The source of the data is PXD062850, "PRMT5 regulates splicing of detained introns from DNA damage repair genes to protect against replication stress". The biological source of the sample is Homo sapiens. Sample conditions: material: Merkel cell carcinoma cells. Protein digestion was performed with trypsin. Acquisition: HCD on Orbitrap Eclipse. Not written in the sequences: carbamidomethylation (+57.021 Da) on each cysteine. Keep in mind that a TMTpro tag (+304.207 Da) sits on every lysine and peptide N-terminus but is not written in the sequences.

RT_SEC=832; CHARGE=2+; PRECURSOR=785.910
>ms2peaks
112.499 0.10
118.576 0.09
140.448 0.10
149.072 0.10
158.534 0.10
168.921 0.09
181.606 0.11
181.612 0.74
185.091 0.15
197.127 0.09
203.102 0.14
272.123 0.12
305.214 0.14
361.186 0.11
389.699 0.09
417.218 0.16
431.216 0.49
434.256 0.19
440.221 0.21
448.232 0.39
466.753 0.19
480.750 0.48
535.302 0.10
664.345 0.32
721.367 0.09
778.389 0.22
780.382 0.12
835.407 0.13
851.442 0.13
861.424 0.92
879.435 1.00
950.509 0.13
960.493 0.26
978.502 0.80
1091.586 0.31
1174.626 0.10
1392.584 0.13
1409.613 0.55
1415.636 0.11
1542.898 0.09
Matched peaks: 434.256: b(1), 535.302: b(2), 664.345: b(3), 721.367: b(4), 778.389: b(5), 879.435: b(6), 978.502: b(7), 1091.586: b(8), 861.424: b(6)-18, 960.493: b(7)-18, 1174.626: b(9)-18, 851.442: a(6), 950.509: a(7), 185.091: TT-18 internal, 203.102: TT internal, 305.214: cleaved tag
Top candidate: ETEGGTVLTATTS (99%)
Elemental formula: C59[13C]7H112N14[15N]2O27
Calculated mass: 1569.8058 Da
Cleavages seen: 8 of 12
Protein match: Structural maintenance of chromosomes protein 3 (SMC3, Q9UQE7)
Residues: 852-864
Taxon: Homo sapiens
Precursor neutral mass: 1569.805 Da